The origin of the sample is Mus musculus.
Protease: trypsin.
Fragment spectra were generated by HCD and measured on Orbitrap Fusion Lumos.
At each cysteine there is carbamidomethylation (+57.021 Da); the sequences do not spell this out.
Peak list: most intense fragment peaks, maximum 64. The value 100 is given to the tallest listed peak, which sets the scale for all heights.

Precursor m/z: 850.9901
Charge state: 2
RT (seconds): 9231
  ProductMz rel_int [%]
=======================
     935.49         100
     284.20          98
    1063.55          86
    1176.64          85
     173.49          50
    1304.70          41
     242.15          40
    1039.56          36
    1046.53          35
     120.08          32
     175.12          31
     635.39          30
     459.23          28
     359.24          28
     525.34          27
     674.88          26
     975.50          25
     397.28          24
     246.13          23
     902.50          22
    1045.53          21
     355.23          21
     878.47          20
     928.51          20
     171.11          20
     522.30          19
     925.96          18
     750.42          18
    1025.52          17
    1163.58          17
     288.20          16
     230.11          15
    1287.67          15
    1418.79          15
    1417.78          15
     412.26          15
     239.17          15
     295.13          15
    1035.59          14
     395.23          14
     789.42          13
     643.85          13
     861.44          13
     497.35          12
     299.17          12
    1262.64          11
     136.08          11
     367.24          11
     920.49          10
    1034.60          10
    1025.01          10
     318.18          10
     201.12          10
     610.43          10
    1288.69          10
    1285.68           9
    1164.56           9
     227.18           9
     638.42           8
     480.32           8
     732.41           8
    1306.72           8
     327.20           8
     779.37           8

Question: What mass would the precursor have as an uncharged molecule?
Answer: That works out to 1699.966 Da: (m/z − 1.00728) × 2.

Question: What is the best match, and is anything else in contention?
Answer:
  GLILQLQGQDLYAIR [very high]

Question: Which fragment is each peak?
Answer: imm(Y) = 136.08; b2 = 171.11; y1 = 175.12; int. LI = 227.18; int. LQ = 242.15; b3 = 284.20; y2 = 288.20; int. LQG = 299.17; int. ILQ = 355.23; y3 = 359.24; b4 = 397.28; a5 = 497.35; y4 = 522.30; b5 = 525.34; a6 = 610.43; y5 = 635.39; b6 = 638.42; y11-H2O++ = 643.85; y6-H2O = 732.41; y6 = 750.42; y7 = 878.47; y8 = 935.49; y9-H2O = 1045.53; y9-NH3 = 1046.53; y9 = 1063.55; y10 = 1176.64; y11-NH3 = 1287.67; y11 = 1304.70; y12 = 1417.78; y12 13C = 1418.79

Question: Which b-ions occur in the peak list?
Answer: b2, b3, b4, b5 and b6.

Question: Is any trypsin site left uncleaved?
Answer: No site was missed.

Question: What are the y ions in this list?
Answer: y1, y2, y3, y4, y5, y6, y7, y8, y9, y10, y11 and y12.

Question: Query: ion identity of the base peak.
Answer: The m/z 935.49 peak is y8, meaning the last 8 residues (GQDLYAIR), charge 1+.